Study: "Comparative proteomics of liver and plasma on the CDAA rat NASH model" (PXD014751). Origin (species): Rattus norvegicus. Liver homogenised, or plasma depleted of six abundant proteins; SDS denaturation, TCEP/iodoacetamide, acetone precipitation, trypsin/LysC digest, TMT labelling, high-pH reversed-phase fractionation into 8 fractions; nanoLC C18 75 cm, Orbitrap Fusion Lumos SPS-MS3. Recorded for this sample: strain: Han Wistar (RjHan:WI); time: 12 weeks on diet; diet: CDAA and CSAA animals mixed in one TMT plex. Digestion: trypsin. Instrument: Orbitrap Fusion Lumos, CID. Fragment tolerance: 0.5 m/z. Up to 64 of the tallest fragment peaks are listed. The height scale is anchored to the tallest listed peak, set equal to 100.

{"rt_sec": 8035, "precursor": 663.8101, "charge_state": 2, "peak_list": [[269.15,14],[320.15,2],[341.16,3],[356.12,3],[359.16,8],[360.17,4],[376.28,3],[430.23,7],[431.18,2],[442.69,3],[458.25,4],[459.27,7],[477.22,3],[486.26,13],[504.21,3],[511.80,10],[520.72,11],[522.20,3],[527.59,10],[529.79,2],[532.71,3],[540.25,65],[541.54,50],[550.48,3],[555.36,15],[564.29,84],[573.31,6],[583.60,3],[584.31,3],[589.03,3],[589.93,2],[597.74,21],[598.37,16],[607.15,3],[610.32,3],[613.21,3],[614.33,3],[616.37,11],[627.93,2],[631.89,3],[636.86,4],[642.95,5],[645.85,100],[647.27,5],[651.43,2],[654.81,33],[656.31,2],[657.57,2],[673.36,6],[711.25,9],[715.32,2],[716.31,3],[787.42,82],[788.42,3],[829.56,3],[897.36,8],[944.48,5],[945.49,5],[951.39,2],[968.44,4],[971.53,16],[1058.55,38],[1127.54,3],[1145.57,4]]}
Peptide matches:
#1 [TMT6plex]-EAWGNPSSSY [firm]
Mods: a TMT 6/10/11-plex tag on the N-terminus | Monoisotopic mass: 1325.6091 Da | Share of listed intensity explained: 44% | Cleavages seen: 8 of 9 | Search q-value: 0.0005 | Protein: Selenocysteine lyase (Scly, Q68FT9) | Taxon: Rattus norvegicus | Precursor neutral mass: 1325.606 Da | Specificity: one end was not made by the enzyme | Order not shown by the fragments: P6-S7
Fragment annotation: 269.15 = y2 +SY, 356.12 = y3 +S, 540.25 = y5 +PS, 711.25 = y7 +GN, 897.36 = y8 +W, 968.44 = y9 +A, 359.16 = b1 +[TMT6plex]-E, 430.23 = b2 +A, 616.37 = b3 +W, 673.36 = b4 +G, 787.42 = b5 +N, 971.53 = b7 +PS, 1058.55 = b8 +S, 1145.57 = b9 +S, 522.20 = y5-18, 951.39 = y9-17, 598.37 = b3-18, 1127.54 = b9-18, 654.81 = precursor-18^2, 431.18 = b2+i, 788.42 = b5+i